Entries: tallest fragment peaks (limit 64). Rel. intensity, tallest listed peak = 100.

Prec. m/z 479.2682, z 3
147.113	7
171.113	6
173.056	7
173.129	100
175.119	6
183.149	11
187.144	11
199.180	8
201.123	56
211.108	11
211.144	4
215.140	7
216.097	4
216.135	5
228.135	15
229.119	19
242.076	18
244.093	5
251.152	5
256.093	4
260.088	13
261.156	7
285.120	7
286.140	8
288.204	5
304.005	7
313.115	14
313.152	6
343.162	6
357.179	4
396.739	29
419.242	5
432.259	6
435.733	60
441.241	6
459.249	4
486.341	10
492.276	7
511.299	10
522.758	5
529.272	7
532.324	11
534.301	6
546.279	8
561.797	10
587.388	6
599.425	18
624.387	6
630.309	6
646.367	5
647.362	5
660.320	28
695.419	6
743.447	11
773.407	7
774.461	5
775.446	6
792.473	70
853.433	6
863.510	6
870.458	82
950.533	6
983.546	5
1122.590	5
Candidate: SLLGDSAPALHLNK (prob. 99%)
Modified residues: none; Error: -0.2 ppm; Intensity explained: 45%; Backbone bonds with an ion: 10 of 13; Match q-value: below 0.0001; Protein's organism: Bos taurus; Measured neutral mass: 1434.783 Da; Stretches of unproven order: S1-L2, G4-D5, H11-L12
Identified fragments: 173.13 -> a2; 792.47 -> y7; 201.12 -> b2; 396.74 -> y7²⁺; 242.08 -> GDS-H2O internal; 260.09 -> GDS internal; 532.32 -> PALHL internal; 561.80 -> y11²⁺; 511.30 -> y4; 286.14 -> LGD internal; 147.11 -> y1; 261.16 -> y2; 775.45 -> y7-NH3; 432.26 -> y8²⁺; 863.51 -> y8; 624.39 -> y5; 695.42 -> y6; 950.53 -> y9; 419.24 -> PALH internal; 1122.59 -> y11; 646.37 -> PALHLN internal
Likely interfering peptide: VQDIIPINSHFR/3 at m/z 480.27, with 175.12 -> y1; 228.14 -> b2; 343.16 -> b3; 459.25 -> y3; 546.28 -> y4; 660.32 -> y5; 773.41 -> y6; 870.46 -> y7; 983.55 -> y8

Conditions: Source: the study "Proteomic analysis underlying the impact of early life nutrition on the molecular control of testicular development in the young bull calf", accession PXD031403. Source organism: Bos taurus. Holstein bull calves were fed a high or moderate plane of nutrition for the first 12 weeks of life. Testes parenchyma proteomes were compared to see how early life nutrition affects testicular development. Recorded for this sample: material: testes parenchyma. The sample was digested using trypsin. The mass spectrometer used was Q Exactive, with HCD as the fragmentation method.